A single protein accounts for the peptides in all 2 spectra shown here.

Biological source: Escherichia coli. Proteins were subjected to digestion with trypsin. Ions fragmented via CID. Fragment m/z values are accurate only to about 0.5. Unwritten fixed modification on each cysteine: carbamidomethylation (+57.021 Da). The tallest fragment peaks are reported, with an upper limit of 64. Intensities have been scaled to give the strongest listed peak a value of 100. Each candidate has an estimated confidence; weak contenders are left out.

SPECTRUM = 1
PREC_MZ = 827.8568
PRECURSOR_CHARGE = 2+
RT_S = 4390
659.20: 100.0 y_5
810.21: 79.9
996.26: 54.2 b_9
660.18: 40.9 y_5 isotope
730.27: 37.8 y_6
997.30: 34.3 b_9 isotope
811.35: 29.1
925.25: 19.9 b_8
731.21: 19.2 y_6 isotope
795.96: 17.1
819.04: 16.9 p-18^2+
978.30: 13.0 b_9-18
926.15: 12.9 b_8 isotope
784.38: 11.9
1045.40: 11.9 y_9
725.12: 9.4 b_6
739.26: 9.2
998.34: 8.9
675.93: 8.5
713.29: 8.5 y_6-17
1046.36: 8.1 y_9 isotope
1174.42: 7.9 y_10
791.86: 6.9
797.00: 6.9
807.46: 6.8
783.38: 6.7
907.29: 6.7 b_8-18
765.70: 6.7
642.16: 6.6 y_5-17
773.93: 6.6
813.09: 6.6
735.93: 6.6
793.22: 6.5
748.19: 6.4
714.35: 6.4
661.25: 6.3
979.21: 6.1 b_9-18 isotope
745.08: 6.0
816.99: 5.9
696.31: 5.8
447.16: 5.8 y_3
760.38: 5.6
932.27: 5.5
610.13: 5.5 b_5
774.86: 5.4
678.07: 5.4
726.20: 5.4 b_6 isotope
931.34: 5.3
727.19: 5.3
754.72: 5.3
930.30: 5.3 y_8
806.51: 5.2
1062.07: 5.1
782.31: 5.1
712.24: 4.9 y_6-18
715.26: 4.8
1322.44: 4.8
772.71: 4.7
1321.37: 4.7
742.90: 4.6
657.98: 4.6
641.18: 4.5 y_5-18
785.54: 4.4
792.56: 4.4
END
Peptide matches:
1. M[+15.9949]ADFEDSLAPDWNK, probability 0.99

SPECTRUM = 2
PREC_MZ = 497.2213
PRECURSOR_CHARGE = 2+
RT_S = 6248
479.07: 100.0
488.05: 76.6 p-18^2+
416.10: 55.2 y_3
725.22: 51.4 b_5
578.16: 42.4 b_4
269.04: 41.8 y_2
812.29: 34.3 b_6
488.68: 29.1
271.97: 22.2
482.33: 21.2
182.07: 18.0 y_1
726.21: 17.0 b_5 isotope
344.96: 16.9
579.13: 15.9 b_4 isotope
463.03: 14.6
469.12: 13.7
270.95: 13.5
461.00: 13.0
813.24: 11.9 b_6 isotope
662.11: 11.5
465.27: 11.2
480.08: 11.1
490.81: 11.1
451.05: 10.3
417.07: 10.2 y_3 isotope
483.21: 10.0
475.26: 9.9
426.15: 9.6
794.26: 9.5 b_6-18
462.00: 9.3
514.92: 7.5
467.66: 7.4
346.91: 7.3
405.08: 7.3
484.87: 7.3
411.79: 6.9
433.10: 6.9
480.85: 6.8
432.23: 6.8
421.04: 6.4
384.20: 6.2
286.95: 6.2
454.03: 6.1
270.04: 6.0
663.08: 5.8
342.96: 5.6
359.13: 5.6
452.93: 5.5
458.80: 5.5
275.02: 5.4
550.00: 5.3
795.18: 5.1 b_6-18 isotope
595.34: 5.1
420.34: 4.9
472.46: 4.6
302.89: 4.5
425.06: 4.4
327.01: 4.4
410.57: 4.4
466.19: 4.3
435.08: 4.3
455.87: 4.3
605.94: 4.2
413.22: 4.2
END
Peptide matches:
1. WDYIFSY, probability 0.85

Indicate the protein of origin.
Malate synthase A (aceB, P08997).

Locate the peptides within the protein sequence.
MADFEDSLAPDWNK (115-128), WDYIFSY (277-283).

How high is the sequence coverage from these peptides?
Of 533 residues, they cover 21 (4%).